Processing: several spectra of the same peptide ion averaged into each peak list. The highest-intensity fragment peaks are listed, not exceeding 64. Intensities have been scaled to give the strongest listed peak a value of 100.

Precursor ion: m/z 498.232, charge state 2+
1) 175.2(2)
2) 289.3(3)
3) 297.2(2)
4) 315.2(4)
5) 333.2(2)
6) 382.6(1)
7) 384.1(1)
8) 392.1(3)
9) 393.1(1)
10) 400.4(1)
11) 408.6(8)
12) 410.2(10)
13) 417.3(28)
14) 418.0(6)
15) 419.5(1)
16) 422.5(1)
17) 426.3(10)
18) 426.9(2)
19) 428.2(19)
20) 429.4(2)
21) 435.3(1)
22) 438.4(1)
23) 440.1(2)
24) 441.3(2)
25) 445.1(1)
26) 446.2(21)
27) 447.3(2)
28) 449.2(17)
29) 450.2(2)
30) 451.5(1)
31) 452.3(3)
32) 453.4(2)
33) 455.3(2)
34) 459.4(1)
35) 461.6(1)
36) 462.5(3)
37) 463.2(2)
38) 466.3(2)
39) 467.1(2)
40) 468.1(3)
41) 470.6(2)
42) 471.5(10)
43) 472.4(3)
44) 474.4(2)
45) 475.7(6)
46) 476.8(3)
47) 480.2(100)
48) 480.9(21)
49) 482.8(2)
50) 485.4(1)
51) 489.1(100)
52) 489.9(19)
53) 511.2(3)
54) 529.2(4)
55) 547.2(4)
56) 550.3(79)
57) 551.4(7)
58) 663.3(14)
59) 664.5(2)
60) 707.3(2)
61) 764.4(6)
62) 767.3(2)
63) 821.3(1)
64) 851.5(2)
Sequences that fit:
#1 GSSTITC(+57.02)NR [99%]
Modifications: carbamidomethylation on C7
Calculated mass: 994.4502 Da
Share of listed intensity explained: 56%
Backbone bonds with an ion: 6 of 8
Assignments:
- y2, 289.3
- y3, 449.2
- y4, 550.3
- y5, 663.3
- y6, 764.4
- y7(2+), 426.3
- b5, 446.2
- b6, 547.2
- y7-H2O(2+), 417.3
- b4-H2O, 315.2
- b5-H2O, 428.2
- b6-H2O, 529.2
- parent-H2O(2+), 489.1
- b5-H2O iso1, 429.4
- b5 iso1, 447.3
- y3 iso1, 450.2
- y4 iso1, 551.4

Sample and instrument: Species: Rattus norvegicus. Fragmentation type: CID. MS2 resolution: low (0.5 m/z tolerance).